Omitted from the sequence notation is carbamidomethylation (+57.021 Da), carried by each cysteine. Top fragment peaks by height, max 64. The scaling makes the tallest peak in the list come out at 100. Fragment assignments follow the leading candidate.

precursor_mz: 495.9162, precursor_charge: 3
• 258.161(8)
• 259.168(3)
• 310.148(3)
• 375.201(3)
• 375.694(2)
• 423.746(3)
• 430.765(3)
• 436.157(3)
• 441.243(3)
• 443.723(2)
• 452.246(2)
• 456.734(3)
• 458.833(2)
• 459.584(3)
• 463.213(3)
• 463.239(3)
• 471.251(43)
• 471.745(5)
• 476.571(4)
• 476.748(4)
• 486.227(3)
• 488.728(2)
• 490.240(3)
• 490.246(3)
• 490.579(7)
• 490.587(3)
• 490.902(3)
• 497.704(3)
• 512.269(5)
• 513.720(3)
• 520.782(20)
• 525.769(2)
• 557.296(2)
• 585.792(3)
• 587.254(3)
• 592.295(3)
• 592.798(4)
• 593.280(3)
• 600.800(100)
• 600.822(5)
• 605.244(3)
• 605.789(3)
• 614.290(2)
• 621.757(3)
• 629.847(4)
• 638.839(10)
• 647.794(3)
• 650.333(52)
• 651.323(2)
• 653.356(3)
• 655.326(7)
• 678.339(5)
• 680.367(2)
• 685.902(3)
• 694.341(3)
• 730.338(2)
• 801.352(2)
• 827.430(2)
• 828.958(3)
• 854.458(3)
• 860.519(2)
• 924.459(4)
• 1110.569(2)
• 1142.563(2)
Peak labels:
y8^2 471.251
y9^2 520.782
y10^2 600.800
y11^2 650.333
b10^2 592.295
y8-NH3 924.459
y9-NH3^2 512.269
a2 258.161
prec-NH3^3 490.240
Potential peptides: {"WVCVPSNSRPQR": "90%"}
Formula: C63H100N22O18S
Mass error: -2.6 ppm
Cleavages seen: 5 of 11
Protein: Indolepyruvate oxidoreductase subunit IorA (NEF87_005012, A0ABY6I2C8)
Protein positions: 209-220
Precursor neutral mass: 1484.727 Da
Residues the ladder does not order: P5-P10, Q11-R12

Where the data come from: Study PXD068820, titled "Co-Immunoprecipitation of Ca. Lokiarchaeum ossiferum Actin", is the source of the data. This sample is of Candidatus Lokiarchaeum ossiferum origin. Recorded for this sample: material: formaldehyde-crosslinked cell lysate; treatment: anti-Lokiactin antibody pull-down; extract: immunoprecipitation, on-bead digest. Digestion: trypsin. These spectra were measured on timsTOF HT.